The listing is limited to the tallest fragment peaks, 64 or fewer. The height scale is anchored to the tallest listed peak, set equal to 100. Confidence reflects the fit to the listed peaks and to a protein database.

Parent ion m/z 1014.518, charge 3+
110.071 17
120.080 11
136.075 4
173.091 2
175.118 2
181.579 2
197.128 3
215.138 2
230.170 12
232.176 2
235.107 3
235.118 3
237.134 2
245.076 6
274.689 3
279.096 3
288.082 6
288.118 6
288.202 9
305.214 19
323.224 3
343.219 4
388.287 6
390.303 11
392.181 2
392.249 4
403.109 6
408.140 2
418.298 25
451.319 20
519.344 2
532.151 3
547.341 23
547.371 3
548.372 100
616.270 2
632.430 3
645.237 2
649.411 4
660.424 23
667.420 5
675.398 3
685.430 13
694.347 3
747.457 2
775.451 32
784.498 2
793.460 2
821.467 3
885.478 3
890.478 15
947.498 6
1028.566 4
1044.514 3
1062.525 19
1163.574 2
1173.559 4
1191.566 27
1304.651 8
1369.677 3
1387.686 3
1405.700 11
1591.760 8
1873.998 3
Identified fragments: 451.319: y1 | 548.372: y2 | 274.689: y2 2+ | 685.430: y3 | 343.219: y3 2+ | 784.498: y4 | 1028.566: y6 | 1191.566: y18 2+ | 418.298: b1 | 547.341: b2 | 660.424: b3 | 775.451: b4 | 667.420: y3-H2O | 1044.514: b7-NH3 | 1173.559: b8-NH3 | 1387.686: b10-NH3 | 390.303: a1 | 519.344: a2 | 632.430: a3 | 747.457: a4 | 173.091: internal-TA | 197.128: internal-LT-H2O | 215.138: internal-LT | 235.118: internal-HP | 237.134: internal-VH | 245.076: internal-DE | 279.096: internal-YD | 288.118: internal-TAD | 392.181: internal-LYD | 408.140: internal-YDE | 110.071: imm(H) | 120.080: imm(F) | 136.075: imm(Y) | 305.214: tag ion
Top candidate: [+304.2071]-IEIDNGDELTADFLYDEVHPK[+304.2071] (prob. 90%)
PTMs: a TMTpro tag on the N-terminus and a TMTpro tag on K21; Molecular formula: C124[13C]14H211N27[15N]4O45; Calculated monoisotopic mass: 3040.5526 Da; Explained intensity: 71%; Bond coverage: 9 of 20; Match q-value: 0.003; Species: Mus musculus; Neutral mass: 3040.532 Da

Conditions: Sampled organism(s): Mus musculus. The sample: material: chondrocytes; extract: total protein (unenriched); fraction: 03. Proteins were digested with trypsin. Recorded on Orbitrap Fusion Lumos.